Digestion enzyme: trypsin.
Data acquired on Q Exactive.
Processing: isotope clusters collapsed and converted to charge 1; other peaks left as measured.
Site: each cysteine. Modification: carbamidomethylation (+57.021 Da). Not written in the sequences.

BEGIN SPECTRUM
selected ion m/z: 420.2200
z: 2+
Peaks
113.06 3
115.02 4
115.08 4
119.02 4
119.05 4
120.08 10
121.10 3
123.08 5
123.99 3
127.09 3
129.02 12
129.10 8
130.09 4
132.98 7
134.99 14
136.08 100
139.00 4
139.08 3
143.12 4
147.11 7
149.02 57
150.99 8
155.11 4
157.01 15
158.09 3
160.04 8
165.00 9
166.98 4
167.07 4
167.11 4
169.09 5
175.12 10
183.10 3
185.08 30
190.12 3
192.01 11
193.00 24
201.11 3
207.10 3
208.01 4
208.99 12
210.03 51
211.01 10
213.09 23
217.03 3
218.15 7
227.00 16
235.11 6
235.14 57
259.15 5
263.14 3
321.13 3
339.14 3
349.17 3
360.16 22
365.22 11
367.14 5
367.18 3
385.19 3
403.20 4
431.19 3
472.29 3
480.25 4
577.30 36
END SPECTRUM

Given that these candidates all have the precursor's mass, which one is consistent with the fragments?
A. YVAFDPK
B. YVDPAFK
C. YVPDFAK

C

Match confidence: 98%
Matched peaks: immonium F = 120.08, y1-H2O = 129.10, y1-NH3 = 130.09, immonium Y = 136.08, y1 = 147.11, y2 = 218.15, a2 = 235.14, b2 = 263.14, internal PDF = 360.16, y3 = 365.22, internal PDFA = 431.19, y4 = 480.25, y5 = 577.30